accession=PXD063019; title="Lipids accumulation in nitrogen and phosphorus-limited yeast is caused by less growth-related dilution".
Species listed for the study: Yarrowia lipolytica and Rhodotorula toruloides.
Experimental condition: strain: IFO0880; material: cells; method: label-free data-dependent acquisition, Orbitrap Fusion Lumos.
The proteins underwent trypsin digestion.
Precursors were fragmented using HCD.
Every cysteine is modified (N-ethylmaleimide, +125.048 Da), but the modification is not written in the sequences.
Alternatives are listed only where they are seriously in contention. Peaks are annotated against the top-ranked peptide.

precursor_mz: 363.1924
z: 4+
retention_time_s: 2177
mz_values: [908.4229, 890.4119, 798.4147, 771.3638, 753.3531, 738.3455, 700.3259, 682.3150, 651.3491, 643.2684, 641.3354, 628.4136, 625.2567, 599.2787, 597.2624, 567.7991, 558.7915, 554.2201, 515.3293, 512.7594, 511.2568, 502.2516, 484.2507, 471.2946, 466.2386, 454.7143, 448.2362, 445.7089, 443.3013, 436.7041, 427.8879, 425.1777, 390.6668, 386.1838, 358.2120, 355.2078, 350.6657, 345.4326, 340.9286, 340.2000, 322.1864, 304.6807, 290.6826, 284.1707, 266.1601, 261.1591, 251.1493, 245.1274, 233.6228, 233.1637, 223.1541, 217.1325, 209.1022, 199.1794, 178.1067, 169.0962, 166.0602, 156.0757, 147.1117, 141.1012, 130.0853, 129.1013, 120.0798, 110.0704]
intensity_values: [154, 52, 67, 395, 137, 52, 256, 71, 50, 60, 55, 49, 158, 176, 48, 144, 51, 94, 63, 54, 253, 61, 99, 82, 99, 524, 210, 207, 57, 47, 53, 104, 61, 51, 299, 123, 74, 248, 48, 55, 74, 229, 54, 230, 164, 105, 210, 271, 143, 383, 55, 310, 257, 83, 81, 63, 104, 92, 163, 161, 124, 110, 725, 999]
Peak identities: 147.11: y1, 284.17: y2, 355.21: y3, 178.11: y3(2+), 484.25: y4, 599.28: y5, 700.33: y6, 350.67: y6(2+), 771.36: y7, 386.18: y7(2+), 908.42: y8, 454.71: y8(2+), 511.26: y9(2+), 567.80: y10(2+), 641.34: y11(2+), 427.89: y11(3+), 345.43: y12(4+), 169.10: b2, 340.20: b6(2+), 129.10: y1-H2O, 130.09: y1-NH3, 266.16: y2-H2O, 466.24: y4-H2O, 233.62: y4-H2O(2+), 682.32: y6-H2O, 753.35: y7-H2O, 890.41: y8-H2O, 445.71: y8-H2O(2+), 502.25: y9-H2O(2+), 558.79: y10-H2O(2+), 141.10: a2, 209.10: internal-HA, 217.13: internal-PF-CO, 223.15: internal-IH-CO, 233.16: internal-FI-CO, 245.13: internal-PF, 251.15: internal-IH, 261.16: internal-FI, 322.19: internal-IHA, 358.21: internal-PFI, 425.18: internal-HATD, 471.29: internal-PFII, 110.07: imm H, 120.08: imm F
Sequence: APFIIHATDEAHK - 99%
Mods: none
Chemical formula: C66H100N18O19
Precursor mass error: -0.5 ppm
Backbone bonds with an ion: 12 of 12
Measured neutral mass: 1448.740 Da